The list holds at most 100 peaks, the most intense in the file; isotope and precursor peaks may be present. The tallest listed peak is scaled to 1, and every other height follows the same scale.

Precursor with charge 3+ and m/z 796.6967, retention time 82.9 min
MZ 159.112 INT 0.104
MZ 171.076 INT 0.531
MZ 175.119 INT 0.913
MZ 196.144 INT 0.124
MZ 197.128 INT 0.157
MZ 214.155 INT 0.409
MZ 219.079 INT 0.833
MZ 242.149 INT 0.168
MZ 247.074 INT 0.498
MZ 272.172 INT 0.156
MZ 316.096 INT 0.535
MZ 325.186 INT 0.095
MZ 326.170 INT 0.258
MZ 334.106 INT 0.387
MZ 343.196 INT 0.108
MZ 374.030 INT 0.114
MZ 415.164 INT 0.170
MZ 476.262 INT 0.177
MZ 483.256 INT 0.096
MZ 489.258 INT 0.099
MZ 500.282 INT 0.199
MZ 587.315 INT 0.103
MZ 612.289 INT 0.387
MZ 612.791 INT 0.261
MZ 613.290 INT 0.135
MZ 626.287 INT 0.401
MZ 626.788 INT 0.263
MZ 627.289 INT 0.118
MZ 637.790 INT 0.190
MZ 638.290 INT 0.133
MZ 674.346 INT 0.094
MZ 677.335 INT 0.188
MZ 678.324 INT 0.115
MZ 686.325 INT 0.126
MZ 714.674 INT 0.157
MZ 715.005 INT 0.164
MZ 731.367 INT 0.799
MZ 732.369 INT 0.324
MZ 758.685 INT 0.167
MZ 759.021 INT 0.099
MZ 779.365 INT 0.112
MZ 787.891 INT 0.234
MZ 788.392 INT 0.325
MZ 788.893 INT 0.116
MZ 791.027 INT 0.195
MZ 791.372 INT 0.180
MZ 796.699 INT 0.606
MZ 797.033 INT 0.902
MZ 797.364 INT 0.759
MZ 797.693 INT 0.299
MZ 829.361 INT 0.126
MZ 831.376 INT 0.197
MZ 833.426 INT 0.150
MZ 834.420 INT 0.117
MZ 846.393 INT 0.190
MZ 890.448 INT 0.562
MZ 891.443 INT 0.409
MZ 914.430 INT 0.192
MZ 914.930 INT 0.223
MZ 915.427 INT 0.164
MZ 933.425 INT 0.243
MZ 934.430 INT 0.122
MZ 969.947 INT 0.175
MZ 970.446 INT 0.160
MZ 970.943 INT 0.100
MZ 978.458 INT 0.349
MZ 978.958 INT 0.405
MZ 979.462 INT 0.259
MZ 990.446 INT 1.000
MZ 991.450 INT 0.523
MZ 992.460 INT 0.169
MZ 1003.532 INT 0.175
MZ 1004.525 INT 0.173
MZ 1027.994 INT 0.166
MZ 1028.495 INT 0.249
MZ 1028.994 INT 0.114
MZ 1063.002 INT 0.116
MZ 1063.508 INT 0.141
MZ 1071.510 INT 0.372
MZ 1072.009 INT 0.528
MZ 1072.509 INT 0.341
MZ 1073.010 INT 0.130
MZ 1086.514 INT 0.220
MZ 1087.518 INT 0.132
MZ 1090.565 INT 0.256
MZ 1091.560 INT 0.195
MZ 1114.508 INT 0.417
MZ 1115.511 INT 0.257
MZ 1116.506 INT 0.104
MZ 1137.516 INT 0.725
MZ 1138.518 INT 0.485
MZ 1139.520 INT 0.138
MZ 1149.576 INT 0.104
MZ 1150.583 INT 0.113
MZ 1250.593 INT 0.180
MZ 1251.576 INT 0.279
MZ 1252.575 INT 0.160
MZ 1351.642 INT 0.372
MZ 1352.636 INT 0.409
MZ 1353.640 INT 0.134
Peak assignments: y1 +R = 175.12; y4 +PID = 500.28; y5 +S = 587.32; y6 +S = 674.35; y7 +G = 731.37; y8 +D = 846.39; y9 +S = 933.43; y10 +G = 990.45; y11 +F = 1137.52; y12^2 +H = 637.79; y16^2 = 914.43; y17^2 +Q = 978.46; y18^2 +V = 1027.99; y19^2 +S = 1071.51; y19^3 = 714.67; b2 +DM = 247.07; b3 +S = 334.11; b7 = 831.38; b9 +PW = 1114.51; b10 +H = 1251.58; b10^2 = 626.29; b14^2 = 829.36; y4-NH3 = 483.26; y17-NH3^2 = 969.95; y19-NH3^2 = 1063.00; b3-H2O = 316.10; b4-H2O = 415.16; a2 = 219.08; a9 = 1086.51; prec-NH3^3 = 791.03; prec^3 = 796.70; internal-PID = 326.17; b10^2 isotope = 626.79; b10^2 2nd isotope = 627.29; y12^2 isotope = 638.29; y19^3 isotope = 715.01; y7 isotope = 732.37; prec^3 isotope = 797.03; prec^3 2nd isotope = 797.36; prec^3 3rd isotope = 797.69; y16^2 isotope = 914.93; y16^2 2nd isotope = 915.43; y9 isotope = 934.43; y17-NH3^2 isotope = 970.45; y17-NH3^2 2nd isotope = 970.94; y17^2 isotope = 978.96; y17^2 2nd isotope = 979.46; y10 isotope = 991.45; y10 2nd isotope = 992.46; y18^2 isotope = 1028.50; y18^2 2nd isotope = 1028.99; y19-NH3^2 isotope = 1063.51; y19^2 isotope = 1072.01; y19^2 2nd isotope = 1072.51; y19^2 3rd isotope = 1073.01; a9 isotope = 1087.52; b9 isotope = 1115.51; b9 2nd isotope = 1116.51; y11 isotope = 1138.52; y11 2nd isotope = 1139.52; b10 isotope = 1252.58
First choice: DMSVQNRPWHFGSDGSSPIDR
P(correct): 99%
Chemical formula: C101H150N32O34S
Calculated mass: 2387.0713 Da
Mass error: -1.3 ppm
Intensity explained: 70%
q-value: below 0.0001
Protein: Lipoprotein, putative (SPO0076, Q5LWN5)
Residues: 85-105
Organism: Ruegeria pomeroyi
Residues whose order the peaks leave open: D1-M2, N6-R7, P8-W9, P18-D20
Probably co-isolated: QITC[Carbamidomethyl]SLGGVSNGFPR, 2+, precursor 796.89. Ions: b2 = 242.15; y2 = 272.17; b3 = 343.20; y4 = 476.26; y6 = 677.34; y8 = 833.43; y9 = 890.45; y10 = 1003.53; y11 = 1090.57; y12 = 1250.59; y13 = 1351.64

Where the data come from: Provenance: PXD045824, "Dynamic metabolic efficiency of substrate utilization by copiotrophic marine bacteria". Species in the dataset: Alteromonas macleodii and Ruegeria pomeroyi DSS-3. Sample conditions: strain: DSS-3; material: cells; medium: acetate. Protease: trypsin. The spectra were recorded on Orbitrap Fusion.